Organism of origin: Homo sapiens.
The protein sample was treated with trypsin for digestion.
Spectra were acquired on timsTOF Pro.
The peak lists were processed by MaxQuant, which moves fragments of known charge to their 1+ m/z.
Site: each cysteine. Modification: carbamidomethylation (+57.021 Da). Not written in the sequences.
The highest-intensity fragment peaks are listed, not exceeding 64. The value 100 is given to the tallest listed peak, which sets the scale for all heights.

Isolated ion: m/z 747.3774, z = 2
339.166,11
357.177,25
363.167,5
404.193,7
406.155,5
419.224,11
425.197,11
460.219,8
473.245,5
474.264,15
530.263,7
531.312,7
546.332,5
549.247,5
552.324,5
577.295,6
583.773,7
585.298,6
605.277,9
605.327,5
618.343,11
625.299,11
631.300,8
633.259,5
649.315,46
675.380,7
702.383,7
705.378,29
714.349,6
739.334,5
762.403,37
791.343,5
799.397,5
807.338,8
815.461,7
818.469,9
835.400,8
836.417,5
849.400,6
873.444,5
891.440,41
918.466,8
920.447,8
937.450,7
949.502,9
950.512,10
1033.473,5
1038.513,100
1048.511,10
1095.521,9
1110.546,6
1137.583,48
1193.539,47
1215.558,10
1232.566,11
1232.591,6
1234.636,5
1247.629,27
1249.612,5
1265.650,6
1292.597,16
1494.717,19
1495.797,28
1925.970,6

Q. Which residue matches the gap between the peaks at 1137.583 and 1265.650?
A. A gap of 128.067 fits glutamine (Q), residue mass 128.059.

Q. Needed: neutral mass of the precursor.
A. From (m/z − 1.00728) × 2 we get 1492.740 Da.

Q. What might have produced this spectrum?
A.
* EVQVFEITENSAK (prob. 0.99)

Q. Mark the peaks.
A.
339.166	b3-H2O
357.177	b3
419.224	y4
530.263	y5-H2O
585.298	b5-H2O
631.300	y6-H2O
649.315	y6
714.349	b6-H2O
762.403	y7
873.444	y8-H2O
891.440	y8
1038.513	y9
1137.583	y10
1247.629	y11-H2O
1265.650	y11